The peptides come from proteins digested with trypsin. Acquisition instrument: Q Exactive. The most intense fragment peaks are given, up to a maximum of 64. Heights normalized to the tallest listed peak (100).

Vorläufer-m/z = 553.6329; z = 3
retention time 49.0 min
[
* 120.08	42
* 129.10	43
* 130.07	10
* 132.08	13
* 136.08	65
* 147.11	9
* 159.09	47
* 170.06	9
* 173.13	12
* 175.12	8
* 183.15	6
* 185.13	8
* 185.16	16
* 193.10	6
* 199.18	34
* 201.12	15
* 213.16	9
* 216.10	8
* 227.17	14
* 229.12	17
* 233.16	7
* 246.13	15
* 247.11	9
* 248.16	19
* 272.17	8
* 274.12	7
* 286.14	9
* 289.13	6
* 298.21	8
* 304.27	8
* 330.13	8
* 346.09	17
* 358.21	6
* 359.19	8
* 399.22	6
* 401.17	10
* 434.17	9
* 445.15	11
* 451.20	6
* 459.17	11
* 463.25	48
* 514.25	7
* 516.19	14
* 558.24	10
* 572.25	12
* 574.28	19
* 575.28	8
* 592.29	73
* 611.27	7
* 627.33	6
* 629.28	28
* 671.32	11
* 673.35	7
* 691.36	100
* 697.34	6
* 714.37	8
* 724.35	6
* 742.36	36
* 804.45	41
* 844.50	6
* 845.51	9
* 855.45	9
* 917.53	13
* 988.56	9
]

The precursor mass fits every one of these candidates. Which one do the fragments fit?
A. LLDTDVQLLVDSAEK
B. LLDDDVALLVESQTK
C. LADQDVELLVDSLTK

Option B, LLDDDVALLVESQTK.

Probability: 0.99
Matched peaks:
147.11	y1+
248.16	y2+
463.25	y4+
592.29	y5+
691.36	y6+
804.45	y7+
917.53	y8+
988.56	y9+
227.17	b2+
572.25	b5+
671.32	b6+
742.36	b7+
855.45	b8+
129.10	y1-H2O+
358.21	y3-H2O+
359.19	y3-NH3+
574.28	y5-H2O+
673.35	y6-H2O+
724.35	b7-H2O+
199.18	a2+
714.37	a7+
185.13	internal-AL
185.16	internal-LV-CO
201.12	internal-LD-CO
213.16	internal-LV
216.10	internal-SQ
229.12	internal-LD
286.14	internal-DVA
298.21	internal-ALL
330.13	internal-DDV
346.09	internal-DDD
399.22	internal-DVAL
401.17	internal-DDVA
445.15	internal-DDDV
459.17	internal-LDDD